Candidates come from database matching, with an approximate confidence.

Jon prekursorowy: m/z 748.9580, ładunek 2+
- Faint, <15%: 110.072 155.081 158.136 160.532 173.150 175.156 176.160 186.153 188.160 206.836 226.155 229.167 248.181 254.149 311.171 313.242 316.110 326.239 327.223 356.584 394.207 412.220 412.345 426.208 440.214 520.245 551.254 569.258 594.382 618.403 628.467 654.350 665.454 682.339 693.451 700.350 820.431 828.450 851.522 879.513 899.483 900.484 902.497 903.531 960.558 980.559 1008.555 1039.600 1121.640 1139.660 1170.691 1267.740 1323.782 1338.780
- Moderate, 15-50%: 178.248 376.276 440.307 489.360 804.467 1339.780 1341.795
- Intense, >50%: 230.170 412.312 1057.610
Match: [TMT6plex]-PLPGVGEELK[TMT6plex] (confidence 0.99)
PTMs: a TMT 6/10/11-plex tag on the N-terminus and a TMT 6/10/11-plex tag on K10
Mass error: -0.1 ppm
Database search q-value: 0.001
Protein: S-adenosylhomocysteine hydrolase-like protein 1 (AHCYL1, O43865)
Residues: 8-17
Neutral mass: 1495.901 Da
Termini: one end was not made by the enzyme
Order taken from the database: G6-E7
Fragment matches: {"PG internal": 155.081, "cleaved tag": 230.170, "PGV internal": 254.149, "PGVG internal": 311.171, "b_1": 327.223, "y_1": 376.276, "a_2": 412.312, "PGVGE internal": 440.214, "b_2": 440.307, "y_2": 489.360, "PGVGEE internal": 569.258, "b_4": 594.382, "y_3": 618.403, "a_5": 665.454, "b_5": 693.451, "y_5": 804.467, "a_7": 851.522, "b_7": 879.513, "y_6": 903.531, "y_7": 960.558, "a_8": 980.559, "b_8": 1008.555, "y_8-H2O": 1039.600, "y_8": 1057.610, "b_9": 1121.640, "y_9": 1170.691}

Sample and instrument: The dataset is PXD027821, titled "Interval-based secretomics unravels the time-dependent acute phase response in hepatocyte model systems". Sample source (organism): Homo sapiens. Experimental condition: material: secretome (cell culture supernatant). Protease for the digest: trypsin. The experiment used Q Exactive as its mass spectrometer.